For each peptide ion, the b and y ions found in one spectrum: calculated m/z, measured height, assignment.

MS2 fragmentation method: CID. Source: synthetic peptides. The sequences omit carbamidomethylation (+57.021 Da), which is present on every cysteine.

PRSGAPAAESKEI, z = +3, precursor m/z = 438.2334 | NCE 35
(132.1019 4) = y1
(235.1295 3) = b5²⁺
(254.1611 2) = b2
(261.1445 2) = y2
(283.6559 24) = b6²⁺
(303.1607 6) = y5²⁺
(319.1745 73) = b7²⁺
(338.6792 34) = y6²⁺
(341.1932 13) = b3
(354.6930 52) = b8²⁺
(374.1978 3) = y7²⁺
(389.2395 13) = y3
(398.2146 7) = b4
(419.2143 79) = b9²⁺
(422.7242 92) = y8²⁺
(462.7303 10) = b10²⁺
(469.2518 23) = b5
(476.2715 32) = y4
(526.7778 17) = b11²⁺
(530.2695 4) = y11²⁺
(566.3045 1) = b6
(591.2991 100) = b12²⁺
(605.3141 40) = y5
(637.3416 25) = b7
(676.3512 35) = y6
(708.3787 5) = b8
(747.3883 12) = y7

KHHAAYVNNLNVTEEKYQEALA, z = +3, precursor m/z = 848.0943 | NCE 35
(404.2166 2) = b7²⁺
(461.2381 2) = b8²⁺
(518.2596 5) = b9²⁺
(545.2943 2) = b5
(574.8016 31) = b10²⁺
(631.8231 12) = b11²⁺
(681.3573 62) = b12²⁺
(708.3576 2) = b6
(731.8811 21) = b13²⁺
(754.3856 5) = y13²⁺
(796.4024 17) = b14²⁺
(807.4260 12) = b7
(822.4356 5) = y7
(860.9237 12) = b15²⁺
(924.9712 5) = b16²⁺
(951.4782 5) = y8
(1006.5029 10) = b17²⁺
(1070.5315 24) = y19²⁺
(1080.5208 5) = y9
(1135.0535 24) = b19²⁺
(1139.0609 5) = y20²⁺
(1148.5959 2) = b10
(1170.5720 100) = b20²⁺
(1181.5685 12) = y10
(1207.5905 5) = y21²⁺
(1280.6368 2) = y11
(1394.6798 5) = y12

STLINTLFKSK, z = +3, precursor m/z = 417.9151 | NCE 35
(189.0870 8) = b2
(475.7871 16) = y8²⁺
(509.3082 12) = y4
(532.3292 100) = y9²⁺
(582.8530 3) = y10²⁺

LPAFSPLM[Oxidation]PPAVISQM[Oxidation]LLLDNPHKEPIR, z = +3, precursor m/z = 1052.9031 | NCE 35
(385.2558 7) = y3
(390.2298 3) = y6²⁺
(429.2496 3) = b4
(495.7776 3) = y8²⁺
(514.2984 5) = y4
(516.2817 9) = b5
(642.3933 3) = y5
(726.4185 3) = b7
(779.4523 2) = y6
(860.4642 12) = y14²⁺
(873.4539 16) = b8
(876.5050 10) = y7
(903.9802 3) = y15²⁺
(960.5222 7) = y16²⁺
(970.5067 2) = b9
(990.5479 16) = y8
(1010.0564 14) = y17²⁺
(1094.1013 7) = y19²⁺
(1105.5748 7) = y9
(1138.5966 9) = b11
(1142.6277 100) = y20²⁺
(1216.1454 14) = y21²⁺
(1218.6589 5) = y10
(1237.6649 5) = b12
(1258.1580 7) = b23²⁺
(1272.6875 7) = y22²⁺
(1321.2139 83) = y23²⁺
(1322.2054 33) = b24²⁺
(1331.7430 3) = y11
(1350.7490 3) = b13
(1364.7299 33) = y24²⁺
(1386.7268 5) = b25²⁺
(1437.7810 3) = b14
(1473.7826 7) = y26²⁺
(1491.7952 2) = b27²⁺

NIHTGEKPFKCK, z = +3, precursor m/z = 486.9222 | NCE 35
(183.1002 3) = b3²⁺
(228.1343 5) = b2
(307.1435 2) = y2
(340.1834 17) = y5²⁺
(365.1932 5) = b3
(390.7036 2) = b7²⁺
(404.2309 18) = y6²⁺
(435.2384 1) = y3
(466.2408 5) = b4
(468.7522 7) = y7²⁺
(497.2629 5) = y8²⁺
(547.7868 16) = y9²⁺
(576.8116 2) = b10²⁺
(582.3068 2) = y4
(616.3162 100) = y10²⁺
(652.3049 11) = b6
(656.8270 2) = b11²⁺
(672.8583 2) = y11²⁺
(679.3596 15) = y5
(780.3999 4) = b7
(993.5186 1) = y8

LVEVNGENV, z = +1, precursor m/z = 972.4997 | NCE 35
(342.2024 15) = b3
(361.1718 2) = y3
(418.1932 4) = y4
(441.2708 17) = b4
(532.2361 64) = y5
(555.3137 35) = b5
(612.3351 17) = b6
(631.3046 63) = y6
(741.3777 94) = b7
(760.3472 76) = y7
(855.4207 100) = b8
(859.4156 2) = y8